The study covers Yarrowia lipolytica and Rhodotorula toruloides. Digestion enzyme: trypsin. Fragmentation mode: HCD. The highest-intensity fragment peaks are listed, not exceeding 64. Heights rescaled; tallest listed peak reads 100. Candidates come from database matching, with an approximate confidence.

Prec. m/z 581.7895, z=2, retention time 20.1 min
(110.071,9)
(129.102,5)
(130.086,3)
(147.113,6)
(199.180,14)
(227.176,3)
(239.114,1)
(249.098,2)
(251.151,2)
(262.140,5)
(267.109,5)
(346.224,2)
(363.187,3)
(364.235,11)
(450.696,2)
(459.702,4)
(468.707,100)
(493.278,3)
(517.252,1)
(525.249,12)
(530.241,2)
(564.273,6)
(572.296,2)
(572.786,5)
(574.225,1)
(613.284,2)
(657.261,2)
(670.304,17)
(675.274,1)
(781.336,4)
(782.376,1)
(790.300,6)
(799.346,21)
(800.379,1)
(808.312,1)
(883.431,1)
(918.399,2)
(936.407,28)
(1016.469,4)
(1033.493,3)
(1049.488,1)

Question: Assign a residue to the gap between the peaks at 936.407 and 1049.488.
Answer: The residue matching the gap of 113.081 is leucine or isoleucine (L/I), residue mass 113.084.

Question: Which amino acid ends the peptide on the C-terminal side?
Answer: K, that is, lysine.

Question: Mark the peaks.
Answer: immonium H 110.071 | y1-H2O 129.102 | y1-NH3 130.086 | y1 147.113 | a2 199.180 | b2 227.176 | internal-HE-CO 239.114 | internal-HE-H2O 249.098 | internal-IH 251.151 | y2 262.140 | internal-HE 267.109 | b3-H2O 346.224 | y3 363.187 | b3 364.235 | y8-H2O++ 459.702 | y8++ 468.707 | b4 493.278 | y9++ 525.249 | precursor-H2O++ 572.786 | y5 613.284 | y6 670.304 | y7-H2O 781.336 | b7-H2O 782.376 | y7 799.346 | b8-H2O 883.431 | y8-H2O 918.399 | y8 936.407 | b9 1016.469 | y9 1049.488

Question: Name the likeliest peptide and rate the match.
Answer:
1. LIHEGSYTDK, probability 0.99